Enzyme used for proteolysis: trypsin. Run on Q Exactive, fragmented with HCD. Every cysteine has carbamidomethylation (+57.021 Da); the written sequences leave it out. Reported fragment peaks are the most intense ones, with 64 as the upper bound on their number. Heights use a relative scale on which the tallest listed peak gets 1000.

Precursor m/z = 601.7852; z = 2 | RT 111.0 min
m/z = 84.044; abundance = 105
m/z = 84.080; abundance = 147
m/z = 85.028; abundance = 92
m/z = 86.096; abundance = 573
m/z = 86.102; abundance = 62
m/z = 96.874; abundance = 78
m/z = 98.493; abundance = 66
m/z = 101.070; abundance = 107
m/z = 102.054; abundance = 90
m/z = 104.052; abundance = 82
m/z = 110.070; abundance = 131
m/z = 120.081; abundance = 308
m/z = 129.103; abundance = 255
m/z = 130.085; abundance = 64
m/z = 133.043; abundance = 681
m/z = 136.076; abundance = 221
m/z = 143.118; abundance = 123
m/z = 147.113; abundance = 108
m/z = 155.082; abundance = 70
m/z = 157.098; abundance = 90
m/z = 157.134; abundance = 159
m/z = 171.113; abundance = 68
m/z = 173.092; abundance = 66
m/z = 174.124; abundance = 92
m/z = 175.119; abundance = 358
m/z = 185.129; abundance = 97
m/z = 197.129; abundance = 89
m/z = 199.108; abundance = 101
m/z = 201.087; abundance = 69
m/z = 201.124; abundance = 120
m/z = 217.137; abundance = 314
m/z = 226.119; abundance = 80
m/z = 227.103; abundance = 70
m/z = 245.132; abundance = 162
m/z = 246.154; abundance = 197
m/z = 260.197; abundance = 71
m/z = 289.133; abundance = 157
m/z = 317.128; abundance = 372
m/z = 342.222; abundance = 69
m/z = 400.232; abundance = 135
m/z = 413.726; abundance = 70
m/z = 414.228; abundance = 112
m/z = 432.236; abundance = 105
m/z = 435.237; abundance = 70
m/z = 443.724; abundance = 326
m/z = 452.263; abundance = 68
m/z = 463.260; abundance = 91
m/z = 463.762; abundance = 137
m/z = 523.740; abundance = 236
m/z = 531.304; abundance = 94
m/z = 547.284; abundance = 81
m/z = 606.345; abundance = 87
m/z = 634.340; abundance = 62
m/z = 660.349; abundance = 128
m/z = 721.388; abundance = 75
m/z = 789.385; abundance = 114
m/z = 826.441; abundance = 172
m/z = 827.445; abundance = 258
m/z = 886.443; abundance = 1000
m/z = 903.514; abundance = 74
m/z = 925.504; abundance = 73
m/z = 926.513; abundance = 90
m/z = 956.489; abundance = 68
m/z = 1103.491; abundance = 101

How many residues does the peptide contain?
Residue count: 10.

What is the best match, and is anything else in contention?
VGCPEEVAWR
Conf.: 99%

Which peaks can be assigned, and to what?
y1 (175.119) | y3 (432.236) | y4 (531.304) | y5 (660.349) | y6 (789.385) | y7 (886.443) | y7++ (443.724) | y8++ (523.740) | y9 (1103.491) | b2 (157.098) | b3 (317.128) | y3-H2O (414.228) | a2 (129.103) | a3 (289.133) | immonium E-H2O (84.044) | immonium E (102.054) | immonium C(cam) (133.043)

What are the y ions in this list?
y1, y3, y4, y5, y6, y7, y8 and y9.

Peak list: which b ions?
b2 and b3.

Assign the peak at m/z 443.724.
m/z 443.724 corresponds to y7++, i.e. the last 7 residues (PEEVAWR), charge 2+.

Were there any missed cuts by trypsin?
Zero missed sites.